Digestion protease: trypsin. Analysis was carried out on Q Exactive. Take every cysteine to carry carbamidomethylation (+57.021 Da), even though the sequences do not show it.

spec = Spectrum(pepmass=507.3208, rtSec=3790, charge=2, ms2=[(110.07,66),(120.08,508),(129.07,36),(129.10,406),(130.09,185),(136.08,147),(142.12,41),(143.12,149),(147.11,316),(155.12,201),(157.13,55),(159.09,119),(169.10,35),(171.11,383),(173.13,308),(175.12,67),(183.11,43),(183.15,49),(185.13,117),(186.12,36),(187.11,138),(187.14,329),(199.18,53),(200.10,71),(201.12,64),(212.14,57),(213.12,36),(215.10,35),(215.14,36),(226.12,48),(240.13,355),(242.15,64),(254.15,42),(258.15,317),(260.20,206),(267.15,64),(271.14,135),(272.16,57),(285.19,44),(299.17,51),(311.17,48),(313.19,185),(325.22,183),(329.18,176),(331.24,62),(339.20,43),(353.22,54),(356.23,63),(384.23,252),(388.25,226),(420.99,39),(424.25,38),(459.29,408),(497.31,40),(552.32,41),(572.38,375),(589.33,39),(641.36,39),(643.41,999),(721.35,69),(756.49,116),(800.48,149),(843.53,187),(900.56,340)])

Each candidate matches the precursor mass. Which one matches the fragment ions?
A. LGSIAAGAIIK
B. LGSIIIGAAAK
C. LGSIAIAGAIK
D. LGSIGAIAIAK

It is C, LGSIAIAGAIK.

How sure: 0.99
Peak identities:
- 129.07: AG internal
- 129.10: y(1)-H2O
- 130.09: y(1)-NH3
- 143.12: a(2)
- 147.11: y(1)
- 157.13: IA-CO internal
- 171.11: b(2)
- 173.13: SI-CO internal
- 183.11: SI-H2O internal
- 185.13: IA internal
- 200.10: AGA internal
- 201.12: SI internal
- 240.13: b(3)-H2O
- 242.15: IAG internal
- 254.15: SIA-H2O internal
- 258.15: b(3)
- 260.20: y(2)
- 272.16: SIA internal
- 313.19: AIAG internal
- 329.18: GSIA internal
- 331.24: y(3)
- 353.22: b(4)-H2O
- 388.25: y(4)
- 424.25: b(5)-H2O
- 459.29: y(5)
- 572.38: y(6)
- 643.41: y(7)
- 756.49: y(8)
- 843.53: y(9)
- 900.56: y(10)